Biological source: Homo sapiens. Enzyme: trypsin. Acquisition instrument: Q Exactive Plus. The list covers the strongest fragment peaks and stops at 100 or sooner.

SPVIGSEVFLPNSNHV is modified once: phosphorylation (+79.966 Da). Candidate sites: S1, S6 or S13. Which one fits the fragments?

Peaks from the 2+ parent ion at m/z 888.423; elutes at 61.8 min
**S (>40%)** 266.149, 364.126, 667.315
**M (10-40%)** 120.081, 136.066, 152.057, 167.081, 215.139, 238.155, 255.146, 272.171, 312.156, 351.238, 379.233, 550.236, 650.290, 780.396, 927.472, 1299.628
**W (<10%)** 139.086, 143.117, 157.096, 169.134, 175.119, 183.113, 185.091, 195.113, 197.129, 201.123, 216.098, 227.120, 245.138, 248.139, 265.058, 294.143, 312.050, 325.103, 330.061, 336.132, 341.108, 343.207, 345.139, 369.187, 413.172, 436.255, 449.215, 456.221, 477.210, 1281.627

Modification site S1, peptide S[Phospho]PVIGSEVFLPNSNHV. Agreement with b3 at 364.126, b4 at 477.210 and y12 at 1299.628 is found for S1 but not for S6. The modification must be on S1, not on S13, to fit b3 at 364.126, y6 at 667.315 and y12 at 1299.628.

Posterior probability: 0.99
Assignments: 266.149 -> b3-H3PO4; 667.315 -> y6; 364.126 -> b3; 1299.628 -> y12; 780.396 -> y7; 927.472 -> y8; 650.290 -> y6-NH3; 379.233 -> b4-H3PO4; 120.081 -> imm. F; 550.236 -> int PNSNH; 255.146 -> y2; 167.081 -> b2-H3PO4; 1281.627 -> y12-H2O; 436.255 -> b5-H3PO4; 336.132 -> a3; 449.215 -> a4; 477.210 -> b4; 456.221 -> y4; 369.187 -> y3; 197.129 -> int PV; 265.058 -> b2; 169.134 -> int PV-CO